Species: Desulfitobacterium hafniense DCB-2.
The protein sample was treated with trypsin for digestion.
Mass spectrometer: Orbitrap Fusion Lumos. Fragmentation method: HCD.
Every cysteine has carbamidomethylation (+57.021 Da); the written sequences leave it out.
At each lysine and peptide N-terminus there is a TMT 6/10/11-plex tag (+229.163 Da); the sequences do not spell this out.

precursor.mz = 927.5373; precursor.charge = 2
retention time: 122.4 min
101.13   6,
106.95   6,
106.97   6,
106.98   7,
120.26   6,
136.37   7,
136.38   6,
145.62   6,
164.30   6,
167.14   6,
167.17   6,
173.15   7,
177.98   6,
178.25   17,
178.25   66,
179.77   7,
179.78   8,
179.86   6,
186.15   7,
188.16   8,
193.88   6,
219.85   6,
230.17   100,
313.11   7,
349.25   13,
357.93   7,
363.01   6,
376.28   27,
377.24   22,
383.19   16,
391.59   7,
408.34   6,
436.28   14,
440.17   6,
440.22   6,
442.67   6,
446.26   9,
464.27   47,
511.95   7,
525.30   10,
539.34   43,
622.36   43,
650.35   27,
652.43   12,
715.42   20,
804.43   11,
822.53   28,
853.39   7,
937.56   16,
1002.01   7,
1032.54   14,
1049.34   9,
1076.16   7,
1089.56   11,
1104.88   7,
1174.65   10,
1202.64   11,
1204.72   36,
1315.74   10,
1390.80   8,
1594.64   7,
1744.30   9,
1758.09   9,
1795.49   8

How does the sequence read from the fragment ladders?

The precursor is at m/z 927.5373, its charge is 2+, and its neutral mass is 1853.060 Da.

y series read C-terminus first; origin at water plus a proton (19.018):
y1 376.28: +357.26 = K(+229.16)
y2 539.34: +163.06 = Y
y3 652.43: +113.09 = L/I
y5 822.53: +170.10 = possibly A + V, or G + L/I (order not shown)
y6 937.56: +115.03 = D
y? 1204.72: +267.16 = unidentified residues
y? 1390.80: +186.08 = W
Spacing between the final y ion and MH+: 463.27 = possibly A + Y, or F + S, or H + P, after taking off the terminal +229.16 (order not shown)

The b-ion series, read from the N-terminus, with a start of 1.007 (one proton):
b1 377.24: +376.23 = F with the terminal +229.16
b2 464.27: +87.03 = S
b3 650.35: +186.08 = W
b5 804.43: +154.08 = possibly G + P (order not shown)
b7 1032.54: +228.11 = possibly D + L/I, or E + V, or M + P (order not shown)
b8 1089.56: +57.02 = G
b9 1202.64: +113.08 = L/I
b10 1315.74: +113.10 = L/I
Gap from the last b ion to MH+ - H2O: 520.32 = possibly K(+229.16) + Y (order not shown)

Across the two ladders, b 804.43 to the complement of y 937.56: 113.08 = L/I

Result: FSW(154.08 Da)LDGLLYK, incomplete where a mass is shown. Any L could be I.

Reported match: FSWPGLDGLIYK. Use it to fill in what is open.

154.08 = PG (calculated 154.074)
Whole peptide: calculated 1853.049 Da, measured 1853.060.

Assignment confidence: 99%
Interpreted peaks:
cleaved tag: 230.17
a1: 349.25
y1: 376.28
b1: 377.24
internal-PGLD: 383.19
a2: 436.28
internal-PGLDG: 440.22
b2-H2O: 446.26
b2: 464.27
y2: 539.34
a3: 622.36
b3: 650.35
y3: 652.43
b5: 804.43
y5: 822.53
y6: 937.56
b7: 1032.54
b8: 1089.56
a9: 1174.65
b9: 1202.64
y9: 1204.72
b10: 1315.74
y10: 1390.80